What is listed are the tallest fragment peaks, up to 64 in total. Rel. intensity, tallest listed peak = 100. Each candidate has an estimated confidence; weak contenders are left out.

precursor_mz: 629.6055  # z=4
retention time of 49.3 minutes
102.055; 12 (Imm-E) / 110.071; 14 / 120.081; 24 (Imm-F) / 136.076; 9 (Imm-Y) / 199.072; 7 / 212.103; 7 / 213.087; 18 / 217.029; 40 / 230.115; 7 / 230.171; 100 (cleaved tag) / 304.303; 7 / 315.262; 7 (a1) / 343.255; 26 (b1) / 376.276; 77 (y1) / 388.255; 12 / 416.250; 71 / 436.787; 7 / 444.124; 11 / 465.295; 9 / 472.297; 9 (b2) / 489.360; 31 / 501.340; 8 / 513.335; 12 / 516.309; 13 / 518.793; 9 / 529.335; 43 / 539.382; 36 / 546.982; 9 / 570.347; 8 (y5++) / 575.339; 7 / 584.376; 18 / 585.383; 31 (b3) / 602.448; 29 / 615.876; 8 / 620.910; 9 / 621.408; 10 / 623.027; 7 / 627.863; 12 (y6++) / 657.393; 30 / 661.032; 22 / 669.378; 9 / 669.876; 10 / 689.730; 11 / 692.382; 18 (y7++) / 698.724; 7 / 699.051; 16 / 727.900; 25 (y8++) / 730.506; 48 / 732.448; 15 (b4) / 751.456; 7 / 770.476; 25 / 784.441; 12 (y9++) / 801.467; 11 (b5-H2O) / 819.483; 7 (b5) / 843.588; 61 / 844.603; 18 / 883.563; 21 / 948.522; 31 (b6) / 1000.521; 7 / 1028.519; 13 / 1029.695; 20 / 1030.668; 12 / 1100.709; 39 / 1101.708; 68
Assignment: [TMT6plex]-LELFSELAEDK[TMT6plex]ENYK[TMT6plex]
Estimated probability: 99%
Chemical formula: C106[13C]12H186N21[15N]3O35; Share of listed intensity explained: 32%; Backbone bonds with an ion: 11 of 14; Stretches of unproven order: K11-Y14

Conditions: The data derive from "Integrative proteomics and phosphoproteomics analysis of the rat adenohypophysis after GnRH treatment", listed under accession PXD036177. The specimen is from Rattus norvegicus. Recorded for this sample: material: adenohypophysis; multiplexed conditions: negative control and GnRH (gonadorelin) treated. enzyme=trypsin. Peptides were fragmented with HCD and the spectra were recorded on Q Exactive HF.